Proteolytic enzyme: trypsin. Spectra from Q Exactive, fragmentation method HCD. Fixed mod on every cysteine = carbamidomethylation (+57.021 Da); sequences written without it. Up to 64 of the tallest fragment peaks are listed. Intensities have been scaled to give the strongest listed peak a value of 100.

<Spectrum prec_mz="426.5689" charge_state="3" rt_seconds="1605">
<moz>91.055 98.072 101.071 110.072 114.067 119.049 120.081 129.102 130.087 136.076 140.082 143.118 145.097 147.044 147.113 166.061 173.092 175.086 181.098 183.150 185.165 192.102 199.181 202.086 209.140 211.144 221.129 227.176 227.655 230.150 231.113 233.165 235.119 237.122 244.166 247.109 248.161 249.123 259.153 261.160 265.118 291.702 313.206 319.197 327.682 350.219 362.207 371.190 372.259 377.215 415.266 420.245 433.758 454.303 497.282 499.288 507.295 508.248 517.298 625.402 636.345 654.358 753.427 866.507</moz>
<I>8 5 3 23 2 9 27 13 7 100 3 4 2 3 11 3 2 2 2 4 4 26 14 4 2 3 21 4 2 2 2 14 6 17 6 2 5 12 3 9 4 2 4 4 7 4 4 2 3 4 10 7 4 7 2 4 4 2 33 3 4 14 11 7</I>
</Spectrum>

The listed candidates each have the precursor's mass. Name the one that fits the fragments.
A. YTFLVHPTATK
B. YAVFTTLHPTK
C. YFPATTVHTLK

Answer: A, YTFLVHPTATK. Matched b and y ions by option: 14 for A, 2 for B and 1 for C.

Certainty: very high, 99%
Identified fragments:
mz,ion
147.113,y1
248.161,y2
319.197,y3
420.245,y4
517.298,y5
259.153,y5++
654.358,y6
327.682,y6++
753.427,y7
377.215,y7++
866.507,y8
433.758,y8++
507.295,y9++
265.118,b2
129.102,y1-H2O
130.087,y1-NH3
230.150,y2-H2O
499.288,y5-H2O
636.345,y6-H2O
247.109,b2-H2O
237.122,a2
145.097,TA-CO internal
173.092,TA internal
221.129,TF-CO internal
231.113,TF-H2O internal
233.165,FL-CO internal
235.119,HP internal
249.123,TF internal
261.160,FL internal
350.219,LVH internal
362.207,TFL internal
371.190,PTAT internal
110.072,H immonium
120.081,F immonium
136.076,Y immonium